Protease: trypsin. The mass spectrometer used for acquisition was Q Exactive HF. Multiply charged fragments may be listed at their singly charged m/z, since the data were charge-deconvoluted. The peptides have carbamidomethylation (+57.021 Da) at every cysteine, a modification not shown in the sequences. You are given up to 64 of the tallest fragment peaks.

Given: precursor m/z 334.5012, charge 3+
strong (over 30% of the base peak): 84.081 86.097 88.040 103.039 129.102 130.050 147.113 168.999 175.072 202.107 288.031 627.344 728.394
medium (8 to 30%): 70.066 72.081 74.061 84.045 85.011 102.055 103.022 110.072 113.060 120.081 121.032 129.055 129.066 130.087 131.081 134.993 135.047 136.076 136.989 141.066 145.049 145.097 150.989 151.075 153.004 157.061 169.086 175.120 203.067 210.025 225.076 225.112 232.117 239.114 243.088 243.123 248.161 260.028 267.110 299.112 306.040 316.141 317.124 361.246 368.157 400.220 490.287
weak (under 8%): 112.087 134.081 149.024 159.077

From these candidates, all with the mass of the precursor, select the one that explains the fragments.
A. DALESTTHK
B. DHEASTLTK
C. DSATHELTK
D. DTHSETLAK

The answer is DSATHELTK, option C. Matched fragment ions of the b and y series: 2 for A, 4 for B, 9 for C and 2 for D.

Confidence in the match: 99%
Peaks accounted for: 88.040 (a1), 129.102 (y1-H2O), 728.394 (y6), 175.072 (a2), 147.113 (y1), 84.081 (imm K-NH3), 86.097 (imm L/I), 627.344 (y5), 130.087 (y1-NH3), 110.072 (imm H), 74.061 (y1^2), 248.161 (y2), 490.287 (y4), 84.045 (imm E-H2O), 102.055 (imm E), 368.157 (internal THE), 361.246 (y3), 203.067 (b2), 400.220 (y7^2)